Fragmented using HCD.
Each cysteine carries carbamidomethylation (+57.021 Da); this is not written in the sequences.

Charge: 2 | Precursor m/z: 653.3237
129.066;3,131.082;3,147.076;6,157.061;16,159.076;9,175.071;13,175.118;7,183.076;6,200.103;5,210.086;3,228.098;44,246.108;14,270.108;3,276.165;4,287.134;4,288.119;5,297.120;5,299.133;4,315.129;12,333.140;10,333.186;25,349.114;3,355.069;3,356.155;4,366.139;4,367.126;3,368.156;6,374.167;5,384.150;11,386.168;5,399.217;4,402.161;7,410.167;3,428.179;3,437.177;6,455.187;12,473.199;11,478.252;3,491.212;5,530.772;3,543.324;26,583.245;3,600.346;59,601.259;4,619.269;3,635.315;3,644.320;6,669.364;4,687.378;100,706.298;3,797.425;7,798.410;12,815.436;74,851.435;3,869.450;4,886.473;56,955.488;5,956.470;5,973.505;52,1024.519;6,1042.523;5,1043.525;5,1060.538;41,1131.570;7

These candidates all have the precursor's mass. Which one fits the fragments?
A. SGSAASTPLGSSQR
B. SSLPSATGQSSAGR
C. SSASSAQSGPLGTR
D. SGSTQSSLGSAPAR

The answer is C. Totals of matched b and y ions: 2 for A, 4 for B, 18 for C and 3 for D.

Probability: 99%
Peaks accounted for: 175.12 y1 +R, 276.17 y2 +T, 333.19 y3 +G, 543.32 y5 +PL, 600.35 y6 +G, 687.38 y7 +S, 815.44 y8 +Q, 886.47 y9 +A, 973.51 y10 +S, 1060.54 y11 +S, 530.77 y11++, 1131.57 y12 +A, 175.07 b2 +SS, 246.11 b3 +A, 333.14 b4 +S, 491.21 b6 +SA, 619.27 b7 +Q, 706.30 b8 +S, 669.36 y7-H2O, 797.43 y8-H2O, 798.41 y8-NH3, 399.22 y8-H2O++, 869.45 y9-NH3, 955.49 y10-H2O, 956.47 y10-NH3, 478.25 y10-H2O++, 1042.52 y11-H2O, 157.06 b2-H2O, 228.10 b3-H2O, 315.13 b4-H2O, 402.16 b5-H2O, 473.20 b6-H2O, 601.26 b7-H2O, 147.08 a2, 644.32 p-H2O++, 131.08 int(SA-CO), 159.08 int(SA), 200.10 int(AQ), 287.13 int(SAQ), 374.17 int(SSAQ), 1043.53 y11-H2O iso1